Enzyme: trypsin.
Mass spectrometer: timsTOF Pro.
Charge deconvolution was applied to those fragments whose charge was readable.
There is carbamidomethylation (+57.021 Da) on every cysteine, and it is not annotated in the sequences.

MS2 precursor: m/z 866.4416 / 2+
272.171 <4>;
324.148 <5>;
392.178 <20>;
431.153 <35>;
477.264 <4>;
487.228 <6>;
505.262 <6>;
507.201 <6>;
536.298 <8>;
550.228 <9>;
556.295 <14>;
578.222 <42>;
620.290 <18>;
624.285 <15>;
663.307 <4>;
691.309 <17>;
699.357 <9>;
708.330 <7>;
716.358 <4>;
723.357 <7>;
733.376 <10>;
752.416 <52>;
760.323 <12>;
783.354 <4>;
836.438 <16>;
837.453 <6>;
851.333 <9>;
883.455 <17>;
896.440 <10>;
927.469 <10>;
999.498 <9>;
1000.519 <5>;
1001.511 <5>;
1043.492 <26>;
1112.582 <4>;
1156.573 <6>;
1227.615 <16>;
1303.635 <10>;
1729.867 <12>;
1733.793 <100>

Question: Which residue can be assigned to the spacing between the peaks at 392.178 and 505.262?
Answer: The gap amounts to 113.084; the matching residue is leucine or isoleucine (L/I) at residue mass 113.084.

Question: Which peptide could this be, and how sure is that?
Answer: LDYLDLYLVHWPQG, 0.99

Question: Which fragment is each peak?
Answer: 487.228: y4+; 624.285: y5+; 723.357: y6+; 836.438: y7+; 999.498: y8+; 1112.582: y9+; 1227.615: y10+; 392.178: b3+; 505.262: b4+; 620.290: b5+; 733.376: b6+; 896.440: b7+; 716.358: b11++; 536.298: internal-LVHW

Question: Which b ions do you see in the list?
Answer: b3, b4, b5, b6, b7 and b11.

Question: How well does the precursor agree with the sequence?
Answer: The calculated m/z comes out at 866.4407, for an error of +1.1 ppm.